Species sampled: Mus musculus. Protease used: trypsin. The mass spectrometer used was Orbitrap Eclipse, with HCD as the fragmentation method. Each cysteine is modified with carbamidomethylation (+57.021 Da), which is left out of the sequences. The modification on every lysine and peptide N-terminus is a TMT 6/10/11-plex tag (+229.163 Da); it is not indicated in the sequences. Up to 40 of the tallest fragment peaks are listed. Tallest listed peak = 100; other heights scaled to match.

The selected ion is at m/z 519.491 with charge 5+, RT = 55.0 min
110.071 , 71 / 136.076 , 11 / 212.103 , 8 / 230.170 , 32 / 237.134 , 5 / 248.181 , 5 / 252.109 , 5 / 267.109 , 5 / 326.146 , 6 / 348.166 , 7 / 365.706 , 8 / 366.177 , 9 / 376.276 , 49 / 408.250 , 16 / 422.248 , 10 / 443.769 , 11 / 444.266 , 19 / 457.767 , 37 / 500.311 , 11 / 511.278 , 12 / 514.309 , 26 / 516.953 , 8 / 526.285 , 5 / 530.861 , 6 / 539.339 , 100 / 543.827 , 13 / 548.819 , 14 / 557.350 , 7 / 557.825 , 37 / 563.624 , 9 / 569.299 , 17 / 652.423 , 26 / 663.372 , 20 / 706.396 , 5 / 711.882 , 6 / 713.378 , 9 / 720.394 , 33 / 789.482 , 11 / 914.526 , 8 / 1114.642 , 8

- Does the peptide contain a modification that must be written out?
  None to report.

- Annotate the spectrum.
  376.28,y1
539.34,y2
652.42,y3
789.48,y4
365.71,b4 2+
422.25,b5 2+
914.53,b6
457.77,b6 2+
514.31,b7 2+
1114.64,b8
557.83,b8 2+
663.37,b10 2+
720.39,b11 2+
526.29,b12 3+
569.30,b13 3+
713.38,b4-NH3
548.82,b8-H2O 2+
711.88,b11-NH3 2+
212.10,int PN
237.13,int VH
252.11,int NH
267.11,int HE
326.15,int PNN
348.17,int HEV-H2O
366.18,int HEV
110.07,H immonium
136.08,Y immonium
230.17,whole tag

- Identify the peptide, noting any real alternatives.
  1. DRTQIALSPNNHEVHIYK [very strong]